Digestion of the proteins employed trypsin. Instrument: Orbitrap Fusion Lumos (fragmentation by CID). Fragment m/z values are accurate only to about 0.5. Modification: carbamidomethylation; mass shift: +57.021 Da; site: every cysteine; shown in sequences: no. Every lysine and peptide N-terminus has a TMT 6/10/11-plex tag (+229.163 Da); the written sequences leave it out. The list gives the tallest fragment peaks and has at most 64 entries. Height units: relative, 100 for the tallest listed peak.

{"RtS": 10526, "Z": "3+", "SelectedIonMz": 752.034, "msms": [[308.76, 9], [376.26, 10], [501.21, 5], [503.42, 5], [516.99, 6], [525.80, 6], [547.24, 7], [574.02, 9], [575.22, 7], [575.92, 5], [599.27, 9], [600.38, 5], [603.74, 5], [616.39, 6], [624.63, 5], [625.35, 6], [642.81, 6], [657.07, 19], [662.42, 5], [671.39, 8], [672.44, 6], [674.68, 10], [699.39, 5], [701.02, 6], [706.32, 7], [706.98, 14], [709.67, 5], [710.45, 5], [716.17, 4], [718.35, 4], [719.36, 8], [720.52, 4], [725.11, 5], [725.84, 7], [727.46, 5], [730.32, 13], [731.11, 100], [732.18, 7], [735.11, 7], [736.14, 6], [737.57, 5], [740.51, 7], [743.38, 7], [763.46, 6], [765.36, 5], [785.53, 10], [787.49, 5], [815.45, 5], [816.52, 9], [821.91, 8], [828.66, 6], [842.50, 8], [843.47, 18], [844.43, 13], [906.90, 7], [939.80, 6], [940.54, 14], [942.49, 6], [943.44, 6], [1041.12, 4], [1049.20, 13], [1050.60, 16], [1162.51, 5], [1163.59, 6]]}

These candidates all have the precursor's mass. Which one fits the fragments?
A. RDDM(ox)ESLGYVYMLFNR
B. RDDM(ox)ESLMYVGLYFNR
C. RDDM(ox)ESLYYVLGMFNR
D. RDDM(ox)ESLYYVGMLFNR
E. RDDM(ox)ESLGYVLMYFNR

Answer: E
Totals of matched b and y ions: 12 for A, 9 for B, 11 for C, 9 for D and 14 for E.

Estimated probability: 0.99
Labelled peaks: 308.76 b3(2+); 501.21 b2; 599.27 y4; 616.39 b3; 657.07 b9(2+); 706.32 b10(2+); 730.32 y5; 843.47 y6; 942.49 y7; 1162.51 y9